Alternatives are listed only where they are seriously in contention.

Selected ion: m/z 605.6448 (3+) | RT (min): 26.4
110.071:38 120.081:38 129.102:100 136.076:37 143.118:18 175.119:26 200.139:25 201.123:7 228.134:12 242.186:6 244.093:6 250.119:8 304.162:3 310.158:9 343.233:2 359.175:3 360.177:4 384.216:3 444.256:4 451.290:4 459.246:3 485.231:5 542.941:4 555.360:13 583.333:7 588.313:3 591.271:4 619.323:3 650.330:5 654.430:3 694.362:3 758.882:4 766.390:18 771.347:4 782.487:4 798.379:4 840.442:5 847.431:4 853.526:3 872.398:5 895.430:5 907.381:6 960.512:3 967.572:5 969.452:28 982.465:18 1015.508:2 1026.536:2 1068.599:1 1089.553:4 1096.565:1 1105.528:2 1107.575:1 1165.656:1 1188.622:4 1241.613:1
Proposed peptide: GIQEAQVELQKASEER (confidence 90%)
Modifications: none
Chemical formula: C75H127N23O29
Theoretical neutral mass: 1813.9170 Da
Organism: Homo sapiens
Annotated peaks:
mz,ion
175.119,y1
304.162,y2
591.271,y5
847.431,y7
960.512,y8
1089.553,y9
1188.622,y10
694.362,y12 2+
758.882,y13 2+
1096.565,b10
650.330,y11-NH3 2+
143.118,a2

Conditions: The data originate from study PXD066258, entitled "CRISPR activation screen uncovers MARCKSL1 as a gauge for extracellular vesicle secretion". The biological material was derived from Homo sapiens. Peptides were produced with trypsin as the protease. Ions fragmented via HCD.